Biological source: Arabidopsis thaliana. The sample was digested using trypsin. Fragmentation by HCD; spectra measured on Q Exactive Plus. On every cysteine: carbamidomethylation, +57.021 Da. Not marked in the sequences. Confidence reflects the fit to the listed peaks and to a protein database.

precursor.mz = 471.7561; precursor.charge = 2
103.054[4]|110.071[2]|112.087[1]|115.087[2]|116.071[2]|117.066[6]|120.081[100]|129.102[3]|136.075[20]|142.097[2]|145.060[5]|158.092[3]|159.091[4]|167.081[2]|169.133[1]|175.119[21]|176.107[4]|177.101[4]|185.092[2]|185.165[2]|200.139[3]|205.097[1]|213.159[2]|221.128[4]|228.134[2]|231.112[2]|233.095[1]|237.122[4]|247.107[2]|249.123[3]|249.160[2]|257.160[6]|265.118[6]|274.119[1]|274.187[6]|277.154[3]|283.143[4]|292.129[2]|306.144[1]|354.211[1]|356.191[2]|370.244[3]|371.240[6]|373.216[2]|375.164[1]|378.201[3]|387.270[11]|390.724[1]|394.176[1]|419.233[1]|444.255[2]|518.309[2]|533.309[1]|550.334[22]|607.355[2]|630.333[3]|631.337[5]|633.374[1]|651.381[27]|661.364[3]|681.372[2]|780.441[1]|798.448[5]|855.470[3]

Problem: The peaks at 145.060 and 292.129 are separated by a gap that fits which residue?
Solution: It works out to 147.069, which fits phenylalanine (F) (residue mass 147.068).

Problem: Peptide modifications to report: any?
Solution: No modifications to list.

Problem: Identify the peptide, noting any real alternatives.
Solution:
- SGFTYLVR (confident)

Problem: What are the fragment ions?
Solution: 112.087 (imm R-NH3); 117.066 (a2); 120.081 (imm F); 136.075 (imm Y); 145.060 (b2); 158.092 (y1-NH3); 175.119 (y1); 177.101 (internal-GF-CO); 185.165 (internal-LV-CO); 205.097 (internal-GF); 213.159 (internal-LV); 221.128 (internal-FT-CO); 231.112 (internal-FT-H2O); 237.122 (internal-TY-CO); 247.107 (internal-TY-H2O); 249.123 (internal-FT); 249.160 (internal-YL-CO); 257.160 (y2-NH3); 265.118 (internal-TY); 274.119 (b3-H2O); 274.187 (y2); 277.154 (internal-YL); 292.129 (b3); 306.144 (internal-GFT); 370.244 (y3-NH3); 375.164 (b4-H2O); 378.201 (internal-TYL); 387.270 (y3); 390.724 (y6-H2O^2); 419.233 (y7-H2O^2); 533.309 (y4-NH3); 550.334 (y4); 633.374 (y5-H2O); 651.381 (y5); 780.441 (y6-H2O); 798.448 (y6); 855.470 (y7)

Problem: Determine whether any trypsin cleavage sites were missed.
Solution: Count: 0.

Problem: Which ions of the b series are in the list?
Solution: b2 and b3.